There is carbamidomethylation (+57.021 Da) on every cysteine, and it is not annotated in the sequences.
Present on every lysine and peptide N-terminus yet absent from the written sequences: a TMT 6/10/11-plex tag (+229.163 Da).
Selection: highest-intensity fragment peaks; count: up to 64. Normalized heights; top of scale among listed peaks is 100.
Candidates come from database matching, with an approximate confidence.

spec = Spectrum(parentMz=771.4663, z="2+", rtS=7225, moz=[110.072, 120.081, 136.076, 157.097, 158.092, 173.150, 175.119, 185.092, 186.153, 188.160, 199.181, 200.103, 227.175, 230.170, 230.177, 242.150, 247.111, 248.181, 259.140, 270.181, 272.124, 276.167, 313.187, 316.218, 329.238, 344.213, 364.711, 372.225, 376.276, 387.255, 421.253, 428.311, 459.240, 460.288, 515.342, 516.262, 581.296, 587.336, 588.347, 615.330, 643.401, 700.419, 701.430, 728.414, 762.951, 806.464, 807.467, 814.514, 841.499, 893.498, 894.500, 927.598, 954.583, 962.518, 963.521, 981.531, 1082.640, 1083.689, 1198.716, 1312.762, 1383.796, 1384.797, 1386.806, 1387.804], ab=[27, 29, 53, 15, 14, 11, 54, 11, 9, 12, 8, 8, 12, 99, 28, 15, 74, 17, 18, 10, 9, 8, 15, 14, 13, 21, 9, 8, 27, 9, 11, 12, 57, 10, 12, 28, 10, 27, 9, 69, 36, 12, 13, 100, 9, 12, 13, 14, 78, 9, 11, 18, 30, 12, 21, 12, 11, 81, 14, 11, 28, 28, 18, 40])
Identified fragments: [(175.119, "y1 +R"), (276.167, "y2 +T"), (460.288, "y4 +AL"), (588.347, "y5 +Q"), (701.430, "y6 +L"), (814.514, "y7 +L"), (927.598, "y8 +L"), (1083.689, "y10 +GV"), (1198.716, "y11 +D"), (344.213, "b1 +N"), (459.240, "b2 +D"), (516.262, "b3 +G"), (615.330, "b4 +V"), (728.414, "b5 +L"), (841.499, "b6 +L"), (954.583, "b7 +L"), (1082.640, "b8 +Q"), (158.092, "y1-17"), (259.140, "y2-17"), (372.225, "y3-17"), (316.218, "a1"), (587.336, "a4"), (700.419, "a5"), (762.951, "precursor-17^2+"), (157.097, "internal-GV"), (199.181, "internal-LL-28"), (200.103, "internal-QA"), (227.175, "internal-LL"), (242.150, "internal-LQ"), (270.181, "internal-GVL"), (272.124, "internal-DGV"), (313.187, "internal-LQA"), (230.170, "intact tag")]
Likeliest peptide: NDGVLLLQALTR, confident, 99%
Theoretical neutral mass: 1540.9140 Da
Precursor mass error: +2.6 ppm
Explained intensity: 59%
Protein match: General vesicular transport factor p115 (USO1, O60763)
Protein positions: 184-195
Species: Homo sapiens
Neutral mass: 1540.918 Da

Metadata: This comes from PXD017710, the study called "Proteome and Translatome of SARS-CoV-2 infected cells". Source organism: Homo sapiens. The sample: run type: fraction series; material: cells; fraction: 6. Cleaved with trypsin. Precursors were fragmented using HCD; instrument: Q Exactive HF.